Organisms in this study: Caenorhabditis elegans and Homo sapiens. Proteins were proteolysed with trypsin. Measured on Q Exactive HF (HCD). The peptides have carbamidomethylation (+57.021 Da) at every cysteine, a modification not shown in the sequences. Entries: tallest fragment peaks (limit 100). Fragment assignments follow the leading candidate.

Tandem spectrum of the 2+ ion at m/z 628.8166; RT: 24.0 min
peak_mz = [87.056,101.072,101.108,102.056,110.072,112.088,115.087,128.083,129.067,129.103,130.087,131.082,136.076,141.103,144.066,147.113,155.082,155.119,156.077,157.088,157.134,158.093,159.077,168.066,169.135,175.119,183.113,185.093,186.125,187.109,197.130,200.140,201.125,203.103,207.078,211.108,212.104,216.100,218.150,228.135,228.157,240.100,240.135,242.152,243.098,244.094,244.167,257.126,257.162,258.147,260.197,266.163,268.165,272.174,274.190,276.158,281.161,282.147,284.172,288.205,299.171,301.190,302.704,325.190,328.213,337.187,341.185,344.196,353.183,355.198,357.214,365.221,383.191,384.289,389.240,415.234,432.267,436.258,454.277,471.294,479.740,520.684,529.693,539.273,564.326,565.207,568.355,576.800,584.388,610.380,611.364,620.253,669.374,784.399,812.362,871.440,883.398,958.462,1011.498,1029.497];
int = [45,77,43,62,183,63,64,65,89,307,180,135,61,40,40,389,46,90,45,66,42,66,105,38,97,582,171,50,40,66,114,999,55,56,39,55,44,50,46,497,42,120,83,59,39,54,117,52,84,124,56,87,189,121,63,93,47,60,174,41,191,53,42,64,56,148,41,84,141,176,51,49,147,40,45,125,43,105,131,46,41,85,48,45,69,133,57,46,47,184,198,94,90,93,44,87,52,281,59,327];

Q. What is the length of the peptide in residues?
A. Residue count: 12.

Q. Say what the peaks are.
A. [(147.113, "y1 +K"), (284.172, "y2 +H"), (454.277, "y4 +GL"), (669.374, "y6 +SQ"), (784.399, "y7 +D"), (871.440, "y8 +S"), (958.462, "y9 +S"), (479.740, "y9^2+"), (1029.497, "y10 +A"), (228.135, "b2 +NL"), (299.171, "b3 +A"), (129.103, "y1-H2O"), (130.087, "y1-NH3"), (266.163, "y2-H2O"), (1011.498, "y10-H2O"), (211.108, "b2-NH3"), (281.161, "b3-H2O"), (282.147, "b3-NH3"), (87.056, "a1"), (200.140, "a2"), (101.072, "imm Q"), (101.108, "imm K"), (110.072, "imm H")]

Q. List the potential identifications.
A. NLASSDSQGLHK
Conf.: near certain, 99%

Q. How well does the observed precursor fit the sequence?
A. m/z calculated: 628.8151. Resulting error: +2.4 ppm.

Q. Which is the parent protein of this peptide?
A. Endoribonuclease dcr-1 (dcr-1, P34529, Caenorhabditis elegans), residues 429 to 440.